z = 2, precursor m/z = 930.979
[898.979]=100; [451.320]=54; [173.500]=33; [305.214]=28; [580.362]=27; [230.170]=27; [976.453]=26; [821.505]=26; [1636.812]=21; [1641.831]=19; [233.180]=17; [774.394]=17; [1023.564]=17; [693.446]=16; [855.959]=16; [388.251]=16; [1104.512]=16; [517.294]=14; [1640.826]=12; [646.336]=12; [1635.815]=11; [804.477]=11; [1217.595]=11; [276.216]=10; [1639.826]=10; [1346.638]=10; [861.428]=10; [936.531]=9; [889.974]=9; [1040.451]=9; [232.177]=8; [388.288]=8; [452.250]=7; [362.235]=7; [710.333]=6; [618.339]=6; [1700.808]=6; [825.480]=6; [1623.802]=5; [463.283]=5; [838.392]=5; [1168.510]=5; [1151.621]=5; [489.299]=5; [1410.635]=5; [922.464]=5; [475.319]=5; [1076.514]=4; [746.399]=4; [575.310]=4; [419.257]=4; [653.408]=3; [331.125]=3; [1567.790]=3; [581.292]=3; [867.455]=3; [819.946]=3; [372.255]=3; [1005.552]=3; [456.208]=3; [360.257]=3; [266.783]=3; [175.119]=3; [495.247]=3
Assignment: [TMTpro]-M[Oxidation]EEQSDQLEK[TMTpro] - 99%
Molecular formula: C65[13C]14H131N15[15N]4O29S
Explained intensity: 60%
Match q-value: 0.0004
Neutral mass: 1859.943 Da
Order taken from the database: none
Marked peaks:
[898.979]=100 [precursor-CH4SO++]; [451.320]=54 [y1+]; [173.500]=33 [unknown]; [305.214]=28 [tag ion]; [580.362]=27 [y2+]; [230.170]=27 [unknown]; [976.453]=26 [b6-CH4SO+]; [821.505]=26 [y4+]; [1636.812]=21 [unknown]; [1641.831]=19 [unknown]; [233.180]=17 [unknown]; [774.394]=17 [b4-CH4SO+]; [1023.564]=17 [y6+]; [693.446]=16 [y3+]; [855.959]=16 [unknown]; [388.251]=16 [unknown]; [1104.512]=16 [b7-CH4SO+]; [517.294]=14 [b2-CH4SO+]; [1640.826]=12 [unknown]; [646.336]=12 [b3-CH4SO+]; [1635.815]=11 [unknown]; [804.477]=11 [y4-NH3+]; [1217.595]=11 [b8-CH4SO+]; [276.216]=10 [unknown]; [1639.826]=10 [unknown]; [1346.638]=10 [b9-CH4SO+]; [861.428]=10 [b5-CH4SO+]; [936.531]=9 [y5+]; [889.974]=9 [unknown]; [1040.451]=9 [b6+]; [232.177]=8 [unknown]; [388.288]=8 [unknown]; [452.250]=7 [b1+]; [362.235]=7 [unknown]; [710.333]=6 [b3+]; [618.339]=6 [unknown]; [1700.808]=6 [unknown]; [825.480]=6 [unknown]; [1623.802]=5 [unknown]; [463.283]=5 [unknown]; [838.392]=5 [b4+]; [1168.510]=5 [b7+]; [1151.621]=5 [y7+]; [489.299]=5 [unknown]; [1410.635]=5 [b9+]; [922.464]=5 [precursor-NH3++]; [475.319]=5 [unknown]; [1076.514]=4 [unknown]; [746.399]=4 [unknown]; [575.310]=4 [unknown]; [419.257]=4 [unknown]; [653.408]=3 [unknown]; [331.125]=3 [int(QSD)]; [1567.790]=3 [unknown]; [581.292]=3 [b2+]; [867.455]=3 [unknown]; [819.946]=3 [unknown]; [372.255]=3 [unknown]; [1005.552]=3 [y6-H2O+]; [456.208]=3 [unknown]; [360.257]=3 [unknown]; [266.783]=3 [unknown]; [175.119]=3 [unknown]; [495.247]=3 [unknown]

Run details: Origin (species): Rattus norvegicus. The proteins underwent trypsin digestion. Recorded with HCD fragmentation (instrument: Orbitrap Fusion).